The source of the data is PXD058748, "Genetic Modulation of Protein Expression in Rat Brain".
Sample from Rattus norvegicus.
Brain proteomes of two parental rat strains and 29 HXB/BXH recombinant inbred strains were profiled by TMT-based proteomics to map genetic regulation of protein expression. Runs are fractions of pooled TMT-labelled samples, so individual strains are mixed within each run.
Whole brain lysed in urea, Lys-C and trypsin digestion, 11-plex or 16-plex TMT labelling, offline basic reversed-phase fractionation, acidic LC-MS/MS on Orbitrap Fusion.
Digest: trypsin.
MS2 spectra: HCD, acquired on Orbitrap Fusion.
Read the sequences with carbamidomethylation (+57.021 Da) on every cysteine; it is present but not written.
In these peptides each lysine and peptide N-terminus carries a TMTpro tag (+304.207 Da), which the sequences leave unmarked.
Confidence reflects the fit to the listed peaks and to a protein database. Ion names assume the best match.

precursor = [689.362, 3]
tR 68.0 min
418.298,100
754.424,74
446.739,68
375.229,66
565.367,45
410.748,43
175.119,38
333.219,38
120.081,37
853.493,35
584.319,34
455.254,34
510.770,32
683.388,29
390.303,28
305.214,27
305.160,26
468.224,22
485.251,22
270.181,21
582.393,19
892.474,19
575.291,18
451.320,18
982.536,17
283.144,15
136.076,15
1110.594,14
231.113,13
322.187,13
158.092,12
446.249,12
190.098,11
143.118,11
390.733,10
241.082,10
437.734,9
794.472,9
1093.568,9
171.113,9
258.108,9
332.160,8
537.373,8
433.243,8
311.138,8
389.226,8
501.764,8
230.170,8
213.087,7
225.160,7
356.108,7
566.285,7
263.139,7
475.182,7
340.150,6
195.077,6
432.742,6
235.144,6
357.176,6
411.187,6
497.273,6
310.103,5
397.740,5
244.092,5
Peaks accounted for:
y1	175.12
y2	322.19
y3	485.25
y4	584.32
y5	683.39
y6	754.42
y7	853.49
y8	982.54
y9	1110.59
b1	418.30
b2	565.37
y1-NH3	158.09
y2-NH3	305.16
y3-NH3	468.22
y9-NH3	1093.57
b5-CH4SO	892.47
a1	390.30
a2	537.37
internal VA-CO	143.12
internal VA	171.11
internal VY-CO	235.14
internal DQ	244.09
internal QE	258.11
internal VY	263.14
internal VAV	270.18
internal YF-CO	283.14
internal YF	311.14
internal QEV	357.18
internal AVVY	433.24
Imm-F	120.08
Imm-Y	136.08
intact tag	305.21
Peptide call: LFM[+15.9949]EDQEVAVVYFR 90%
Elemental formula: C89[13C]7H145N19[15N]2O27S
Bonds covered: 11 of 13
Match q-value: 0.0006
From protein: Glutathione synthetase (Gss, P46413)
Taxon: Rattus norvegicus